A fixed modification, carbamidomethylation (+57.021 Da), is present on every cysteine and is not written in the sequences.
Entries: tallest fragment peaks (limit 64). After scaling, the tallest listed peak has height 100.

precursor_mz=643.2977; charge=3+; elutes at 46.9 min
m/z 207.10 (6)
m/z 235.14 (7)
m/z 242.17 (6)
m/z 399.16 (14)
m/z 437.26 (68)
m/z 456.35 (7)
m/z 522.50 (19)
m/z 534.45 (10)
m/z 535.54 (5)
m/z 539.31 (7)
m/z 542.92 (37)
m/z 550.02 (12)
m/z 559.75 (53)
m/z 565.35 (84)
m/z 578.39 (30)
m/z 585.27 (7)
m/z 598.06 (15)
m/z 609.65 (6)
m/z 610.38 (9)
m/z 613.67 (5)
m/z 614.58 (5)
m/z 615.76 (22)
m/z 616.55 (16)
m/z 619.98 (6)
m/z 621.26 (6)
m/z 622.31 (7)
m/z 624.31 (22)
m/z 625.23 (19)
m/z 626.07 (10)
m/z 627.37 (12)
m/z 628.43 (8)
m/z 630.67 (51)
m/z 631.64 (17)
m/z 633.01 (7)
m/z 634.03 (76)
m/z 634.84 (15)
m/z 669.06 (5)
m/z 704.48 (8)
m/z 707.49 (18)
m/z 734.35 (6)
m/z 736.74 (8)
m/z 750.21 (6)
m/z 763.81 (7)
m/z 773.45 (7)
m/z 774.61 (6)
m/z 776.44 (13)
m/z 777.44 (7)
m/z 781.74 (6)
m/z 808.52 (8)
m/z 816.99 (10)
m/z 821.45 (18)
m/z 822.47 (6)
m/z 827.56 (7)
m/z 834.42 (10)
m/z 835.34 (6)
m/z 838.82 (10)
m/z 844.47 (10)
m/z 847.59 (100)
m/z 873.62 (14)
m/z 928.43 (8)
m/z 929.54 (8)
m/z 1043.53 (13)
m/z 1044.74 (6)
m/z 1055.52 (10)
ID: AYPYYDAPNPPEFVER, highly likely
Mods: none
Calculated monoisotopic mass: 1926.8788 Da
Precursor mass error: -3.9 ppm
Explained intensity: 29%
Backbone bonds with an ion: 5 of 15
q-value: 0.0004
Taxon: Trypanosoma brucei
Stretches of unproven order: A1-Y2, P3-D6, P8-N9, P11-R16
Ions assigned:
207.10 → a2
235.14 → b2
437.26 → y7++
542.92 → y9++
578.39 → y10++
773.45 → b6
776.44 → y6
777.44 → y6 isotope
844.47 → b7
847.59 → y14++
873.62 → y7
1055.52 → b9

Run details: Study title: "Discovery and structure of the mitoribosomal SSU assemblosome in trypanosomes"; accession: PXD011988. Organism: Trypanosoma brucei brucei TREU927. The sample: strain: TREU927; material: affinity-purified mitoribosomal small subunit assembly intermediate. Enzymatic digestion was performed using trypsin. Acquired on LTQ Orbitrap Elite. Expect fragment mass errors of up to 0.5 m/z.